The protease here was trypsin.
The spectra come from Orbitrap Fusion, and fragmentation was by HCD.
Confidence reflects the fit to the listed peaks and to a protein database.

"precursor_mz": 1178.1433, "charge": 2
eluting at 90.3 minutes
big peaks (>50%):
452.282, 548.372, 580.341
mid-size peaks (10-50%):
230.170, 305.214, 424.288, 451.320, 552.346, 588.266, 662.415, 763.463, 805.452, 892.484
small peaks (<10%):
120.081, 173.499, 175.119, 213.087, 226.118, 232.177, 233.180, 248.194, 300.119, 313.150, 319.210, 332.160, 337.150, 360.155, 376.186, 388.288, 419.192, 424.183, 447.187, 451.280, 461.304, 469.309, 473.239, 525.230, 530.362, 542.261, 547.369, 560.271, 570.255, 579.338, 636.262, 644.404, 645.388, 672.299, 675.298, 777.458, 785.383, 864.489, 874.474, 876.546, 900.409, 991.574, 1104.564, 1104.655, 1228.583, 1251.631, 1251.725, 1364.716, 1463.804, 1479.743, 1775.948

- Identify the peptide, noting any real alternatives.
  [TMTpro]-FQPQSPDFLDITNPK[TMTpro]
Reliability: 99%
Also possible: nothing close

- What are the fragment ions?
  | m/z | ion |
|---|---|
| 120.081 | immonium F |
| 213.087 | internal PD |
| 226.118 | internal QP |
| 300.119 | internal SPD |
| 305.214 | cleaved tag |
| 313.150 | internal PQS |
| 360.155 | internal PDF |
| 376.186 | internal DFL |
| 424.288 | a1+ |
| 447.187 | internal SPDF |
| 451.320 | y1+ |
| 452.282 | b1+ |
| 473.239 | internal PDFL |
| 525.230 | internal PQSPD |
| 530.362 | y2-H2O+ |
| 548.372 | y2+ |
| 552.346 | a2+ |
| 580.341 | b2+ |
| 588.266 | internal PDFLD |
| 644.404 | y3-H2O+ |
| 645.388 | y3-NH3+ |
| 662.415 | y3+ |
| 672.299 | internal PQSPDF |
| 763.463 | y4+ |
| 777.458 | a4+ |
| 805.452 | b4+ |
| 864.489 | a5+ |
| 874.474 | b5-H2O+ |
| 876.546 | y5+ |
| 892.484 | b5+ |
| 991.574 | y6+ |
| 1104.564 | b7+ |
| 1104.655 | y7+ |
| 1251.631 | b8+ |
| 1251.725 | y8+ |
| 1364.716 | b9+ |
| 1463.804 | y10+ |
| 1479.743 | b10+ |
| 1775.948 | y13+ |

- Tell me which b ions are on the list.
  b1, b2, b4, b5, b7, b8, b9 and b10.

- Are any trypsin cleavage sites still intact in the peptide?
  None present.

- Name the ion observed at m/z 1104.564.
  For m/z 1104.564, the assignment is b7+: the first 7 residues (FQPQSPD), charge 1+.